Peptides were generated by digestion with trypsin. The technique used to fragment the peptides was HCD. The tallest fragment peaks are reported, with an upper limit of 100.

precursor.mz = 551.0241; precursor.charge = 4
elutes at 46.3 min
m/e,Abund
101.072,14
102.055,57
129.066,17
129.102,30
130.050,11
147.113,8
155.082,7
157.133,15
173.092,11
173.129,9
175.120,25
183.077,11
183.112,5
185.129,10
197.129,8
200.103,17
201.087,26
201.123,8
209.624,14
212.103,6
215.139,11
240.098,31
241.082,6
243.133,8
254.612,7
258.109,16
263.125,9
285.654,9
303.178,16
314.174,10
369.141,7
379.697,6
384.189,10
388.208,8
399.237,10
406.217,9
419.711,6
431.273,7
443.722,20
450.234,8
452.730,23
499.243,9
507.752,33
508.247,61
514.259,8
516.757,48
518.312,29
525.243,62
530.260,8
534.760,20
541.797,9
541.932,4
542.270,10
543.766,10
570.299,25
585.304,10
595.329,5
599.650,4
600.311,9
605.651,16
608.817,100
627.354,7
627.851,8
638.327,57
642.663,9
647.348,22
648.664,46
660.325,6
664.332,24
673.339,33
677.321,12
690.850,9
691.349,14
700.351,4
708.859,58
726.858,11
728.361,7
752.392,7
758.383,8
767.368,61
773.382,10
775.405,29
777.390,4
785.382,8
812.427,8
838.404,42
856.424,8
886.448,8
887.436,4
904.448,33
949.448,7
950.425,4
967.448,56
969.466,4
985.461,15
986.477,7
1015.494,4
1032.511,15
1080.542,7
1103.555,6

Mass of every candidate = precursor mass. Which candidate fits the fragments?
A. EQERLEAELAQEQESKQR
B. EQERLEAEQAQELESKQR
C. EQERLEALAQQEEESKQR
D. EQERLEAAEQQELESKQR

A, peptide EQERLEAELAQEQESKQR. Matched b and y fragment ions: 24 for A, 17 for B, 14 for C and 14 for D.

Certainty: firm, 99%
Explained peaks: 175.120 -> y1, 303.178 -> y2, 431.273 -> y3, 518.312 -> y4, 647.348 -> y5, 775.405 -> y6, 388.208 -> y6++, 904.448 -> y7, 452.730 -> y7++, 1032.511 -> y8, 516.757 -> y8++, 1103.555 -> y9, 608.817 -> y10++, 406.217 -> y10+++, 673.339 -> y11++, 708.859 -> y12++, 773.382 -> y13++, 605.651 -> y15+++, 648.664 -> y16+++, 691.349 -> y17+++, 258.109 -> b2, 785.382 -> b6, 856.424 -> b7, 985.461 -> b8, 758.383 -> y6-NH3, 379.697 -> y6-NH3++, 886.448 -> y7-H2O, 887.436 -> y7-NH3, 443.722 -> y7-H2O++, 1015.494 -> y8-NH3, 507.752 -> y8-H2O++, 508.247 -> y8-NH3++, 543.766 -> y9-NH3++, 600.311 -> y10-NH3++, 664.332 -> y11-H2O++, 700.351 -> y12-NH3++, 240.098 -> b2-H2O, 241.082 -> b2-NH3, 369.141 -> b3-H2O, 525.243 -> b4-H2O, 263.125 -> b4-H2O++, 638.327 -> b5-H2O, 767.368 -> b6-H2O, 384.189 -> b6-H2O++, 838.404 -> b7-H2O, 419.711 -> b7-H2O++, 967.448 -> b8-H2O, 1080.542 -> b9-H2O, 102.055 -> a1, 157.133 -> internal LA-CO, 173.092 -> internal EA-CO, 183.077 -> internal EA-H2O, 185.129 -> internal LA, 200.103 -> internal AQ, 201.087 -> internal EA, 215.139 -> internal LE-CO, 243.133 -> internal LE, 314.174 -> internal LEA, 399.237 -> internal ERL, 101.072 -> imm. Q